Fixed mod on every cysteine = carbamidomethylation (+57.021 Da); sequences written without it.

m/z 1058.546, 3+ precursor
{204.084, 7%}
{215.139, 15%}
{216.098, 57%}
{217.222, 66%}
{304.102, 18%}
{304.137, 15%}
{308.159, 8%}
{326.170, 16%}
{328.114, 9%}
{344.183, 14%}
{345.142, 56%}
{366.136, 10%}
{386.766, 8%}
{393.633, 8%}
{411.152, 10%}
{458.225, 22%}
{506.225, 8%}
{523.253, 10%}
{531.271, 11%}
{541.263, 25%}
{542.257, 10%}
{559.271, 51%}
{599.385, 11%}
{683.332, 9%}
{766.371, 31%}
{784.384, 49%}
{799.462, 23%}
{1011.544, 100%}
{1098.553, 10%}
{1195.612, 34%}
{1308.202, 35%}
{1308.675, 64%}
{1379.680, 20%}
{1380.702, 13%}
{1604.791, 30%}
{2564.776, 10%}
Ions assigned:
ion	m/z
y5	599.385
y7	799.462
y9	1011.544
y21(2+)	1098.553
y23(2+)	1195.612
y26(2+)	1308.202
b2	216.098
b3	345.142
b4	458.225
b5	559.271
b8	784.384
b3-17	328.114
b5-18	541.263
b8-18	766.371
int(LT)	215.139
int(ELT-18)	326.170
int(ELT)	344.183
Top candidate: SQELTPGAPPPGPQPRPPTAADPDAEPTLLR [fairly confident, 90%]
Modifications: none
Elemental formula: C139H221N39O46
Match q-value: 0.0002
From protein: Laminin subunit alpha-5 (LAMA5, A0A3Q1MA79)
Protein positions: 1246-1276
Species: Bos taurus
Observed mass: 3172.616 Da
Order not shown by the fragments: S1-Q2, P6-A8, P11-D22, P23-D24, A25-E26, P27-R31

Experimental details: The origin of the sample is Bos taurus. Sample details: material: anterior pituitary; time: 21 weeks of age. The protease used was trypsin. Fragmentation by HCD; spectra measured on Q Exactive HF.